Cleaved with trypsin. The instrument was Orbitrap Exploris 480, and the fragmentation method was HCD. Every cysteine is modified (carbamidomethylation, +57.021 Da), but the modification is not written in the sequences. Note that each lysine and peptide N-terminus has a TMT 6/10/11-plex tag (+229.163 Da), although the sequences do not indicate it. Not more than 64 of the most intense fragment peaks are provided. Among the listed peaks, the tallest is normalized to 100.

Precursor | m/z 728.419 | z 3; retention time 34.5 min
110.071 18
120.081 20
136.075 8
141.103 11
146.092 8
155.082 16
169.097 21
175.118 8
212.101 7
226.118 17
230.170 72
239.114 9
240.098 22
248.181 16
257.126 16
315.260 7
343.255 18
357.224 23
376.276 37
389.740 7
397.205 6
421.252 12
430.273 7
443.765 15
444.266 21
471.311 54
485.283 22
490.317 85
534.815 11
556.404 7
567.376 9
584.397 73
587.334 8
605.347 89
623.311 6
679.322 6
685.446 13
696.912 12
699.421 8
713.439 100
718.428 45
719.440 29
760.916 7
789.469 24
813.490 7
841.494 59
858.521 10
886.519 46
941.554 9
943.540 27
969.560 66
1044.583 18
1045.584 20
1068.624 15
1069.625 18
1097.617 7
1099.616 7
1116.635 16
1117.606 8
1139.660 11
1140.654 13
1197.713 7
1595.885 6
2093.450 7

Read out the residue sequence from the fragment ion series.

The neutral mass calculated from the precursor m/z 728.419 and charge 3+ is 2182.235 Da.

The y ladder begins at 19.018 (water plus a proton) and is read from the C-terminus:
y1 376.276: +357.258 = K(+229.16)
y2 490.317: +114.041 = N
y3 605.347: +115.030 = D
y4 718.428: +113.081 = L/I
y5 789.469: +71.041 = A
y6 886.519: +97.050 = P
y7 943.540: +57.021 = G
y8 1044.583: +101.043 = T
End of the y ladder to MH+: 1138.66 = an open gap

b series from the N-terminal end, starting value H+ (1.007):
b1 343.255: +342.248 = L/I with the terminal +229.16
b2 471.311: +128.056 = Q
b3 584.397: +113.086 = L/I
b4 713.439: +129.042 = E
b5 841.494: +128.055 = Q
b6 969.560: +128.066 = Q
b7 1068.624: +99.064 = V
b8 1139.660: +71.036 = A

LQLEQQVATGPALDNK is the matched peptide, and its calculated mass is 2182.236 Da. The ladders do not distinguish L from I.

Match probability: 99%
Assignments: 141.103 [PA-CO internal], 155.082 [GP internal], 169.097 [PA internal], 226.118 [GPA internal], 230.170 [intact tag], 257.126 [QQ internal], 315.260 [a1], 343.255 [b1], 376.276 [y1], 397.205 [PALD internal], 443.765 [y6++], 471.311 [b2], 490.317 [y2], 556.404 [a3], 567.376 [b3-NH3], 584.397 [b3], 587.334 [y3-H2O], 605.347 [y3], 685.446 [a4], 713.439 [b4], 718.428 [y4], 789.469 [y5], 841.494 [b5], 886.519 [y6], 943.540 [y7], 969.560 [b6], 1044.583 [y8], 1045.584 [y8 iso1], 1068.624 [b7], 1069.625 [b7 iso1], 1097.617 [y9-H2O], 1139.660 [b8], 1140.654 [b8 iso1]